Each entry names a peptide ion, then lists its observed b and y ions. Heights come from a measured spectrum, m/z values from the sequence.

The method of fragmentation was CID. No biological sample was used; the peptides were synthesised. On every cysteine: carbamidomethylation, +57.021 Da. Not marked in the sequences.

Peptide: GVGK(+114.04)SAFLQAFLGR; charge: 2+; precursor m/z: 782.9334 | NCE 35
232.1404;80 = y2
345.2245;210 = y3
381.2007;20 = b7^2
456.2565;280 = b4
492.2929;390 = y4
543.2885;120 = b5
563.3300;490 = y5
610.8248;10 = b11^2
614.3256;230 = b6
667.3668;30 = b12^2
676.3777;140 = y11^2
691.3886;529 = y6
695.8775;70 = b13^2
704.8884;759 = y12^2
754.4226;140 = y13^2
761.3940;240 = b7
804.4727;539 = y7
874.4781;280 = b8
951.5411;629 = y8
1002.5367;220 = b9
1022.5782;500 = y9
1073.5739;190 = b10
1109.6102;999 = y10
1220.6422;150 = b11
1333.7263;220 = b12
1390.7478;40 = b13
1408.7695;20 = y12

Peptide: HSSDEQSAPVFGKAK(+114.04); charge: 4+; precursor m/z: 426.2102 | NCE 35
225.0982;70 = b2
230.6475;10 = y3^2
261.1557;30 = y1
278.6035;70 = b5^2
287.5045;140 = y7^3
311.1835;70 = y8^3
312.1302;40 = b3
332.1928;40 = y2
332.6925;40 = y5^2
340.1942;100 = y9^3
342.6328;340 = b6^2
382.2267;40 = y6^2
382.8804;539 = y10^3
386.1488;240 = b7^2
427.1572;10 = b4
430.7531;260 = y7^2
457.5493;10 = b13^3
460.2878;50 = y3
464.2369;10 = y12^3
466.2716;450 = y8^2
470.1938;20 = b9^2
481.2284;30 = b14^3
493.2476;30 = y13^3
509.7876;999 = y9^2
517.3093;200 = y4
519.7280;50 = b10^2
556.1998;260 = b5
573.8170;130 = y10^2
664.3777;270 = y5
684.2584;40 = b6
685.8204;20 = b13^2
763.4461;20 = y6
771.2904;20 = b7
842.3275;10 = b8

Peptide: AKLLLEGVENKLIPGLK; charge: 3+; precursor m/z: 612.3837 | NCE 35
200.1394;90 = b2
260.1969;20 = y2
270.1994;40 = b5^2
313.2234;60 = b3
317.2183;40 = y3
363.2314;10 = b7^2
384.7707;20 = y7^2
412.7657;30 = b8^2
414.2711;999 = y4
426.3075;130 = b4
441.7922;200 = y8^2
477.2870;40 = b9^2
506.3135;130 = y9^2
527.3552;400 = y5
534.3084;40 = b10^2
539.3915;170 = b5
555.8477;180 = y10^2
584.3585;410 = y11^2
598.3559;220 = b11^2
640.4392;400 = y6
648.8797;230 = y12^2
654.8979;340 = b12^2
668.4341;190 = b6
705.4218;350 = y13^2
711.4399;460 = b13^2
725.4556;70 = b7
759.9663;40 = b14^2
761.9638;330 = y14^2
768.5342;50 = y7
788.4771;110 = b15^2
818.5058;809 = y15^2
824.5240;240 = b8
845.0191;150 = b16^2
882.5771;120 = y8
953.5666;110 = b9
1011.6197;60 = y9
1067.6095;20 = b10
1110.6881;60 = y10
1167.7096;20 = y11
1195.7045;20 = b11

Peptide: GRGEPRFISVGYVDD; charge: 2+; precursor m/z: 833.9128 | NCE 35
400.1939;130 = b4
400.7117;20 = b7^2
500.7698;10 = b9^2
550.3040;20 = b10^2
585.7931;30 = y10^2
653.3478;10 = b6
660.3464;50 = b12^2
709.8806;60 = b13^2
754.3254;20 = y7
767.3940;999 = b14^2
800.4162;10 = b7
805.4021;60 = y14^2
913.5002;10 = b8
1267.6317;200 = y11
1453.6958;30 = y13

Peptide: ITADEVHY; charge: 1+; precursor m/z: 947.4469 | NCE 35
319.1401;260 = y2
401.2031;10 = b4
418.2085;80 = y3
530.2457;20 = b5
547.2511;70 = y4
629.3141;90 = b6
662.2780;50 = y5
733.3151;100 = y6
766.3730;999 = b7
834.3629;30 = y7